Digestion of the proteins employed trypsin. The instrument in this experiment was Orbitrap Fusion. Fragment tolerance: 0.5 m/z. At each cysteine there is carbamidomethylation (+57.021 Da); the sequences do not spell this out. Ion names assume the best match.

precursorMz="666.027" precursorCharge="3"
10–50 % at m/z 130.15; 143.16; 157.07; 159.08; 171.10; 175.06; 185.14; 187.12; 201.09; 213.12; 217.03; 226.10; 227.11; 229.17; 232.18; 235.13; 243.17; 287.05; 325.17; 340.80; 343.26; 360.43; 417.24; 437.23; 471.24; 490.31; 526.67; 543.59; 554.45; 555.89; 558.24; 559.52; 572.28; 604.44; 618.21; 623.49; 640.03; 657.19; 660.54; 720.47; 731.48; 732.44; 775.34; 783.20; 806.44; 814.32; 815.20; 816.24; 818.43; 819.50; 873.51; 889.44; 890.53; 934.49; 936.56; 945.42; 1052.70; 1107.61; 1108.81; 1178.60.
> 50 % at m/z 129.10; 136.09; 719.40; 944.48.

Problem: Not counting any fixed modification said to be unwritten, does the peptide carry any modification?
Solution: None to report.

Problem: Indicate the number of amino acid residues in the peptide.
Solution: Residues: 18.

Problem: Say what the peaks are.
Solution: y1 +R = 175.06; y3 +PA = 343.26; y4 +K = 471.24; y5 +T = 572.28; y6 +F = 719.40; y7 +V = 818.43; y8 +A = 889.44; y9(2+) +Y = 526.67; y17(2+) = 934.49; b2 +KP = 226.10; b8 = 873.51; b9 +A = 944.48; b10 +Y = 1107.61; b10(2+) = 554.45; b11 +A = 1178.60; y1-18 = 157.07; y3-18 = 325.17; b8(2+) or y12(3+) = 437.23; Y immonium = 136.09; y6 isotope = 720.47; y7 isotope = 819.50; y8 isotope = 890.53; b9 isotope = 945.42

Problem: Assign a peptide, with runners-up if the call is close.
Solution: KPQVYADAAYAVFTKPAR
P(correct): 99%

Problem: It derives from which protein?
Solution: Short chain dehydrogenase (MSMEG_1894, A0QTM2), residues 222 to 239 (not unique: other genes encoding it, 1).

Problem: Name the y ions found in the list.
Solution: y1, y3, y4, y5, y6, y7, y8, y9 and y17.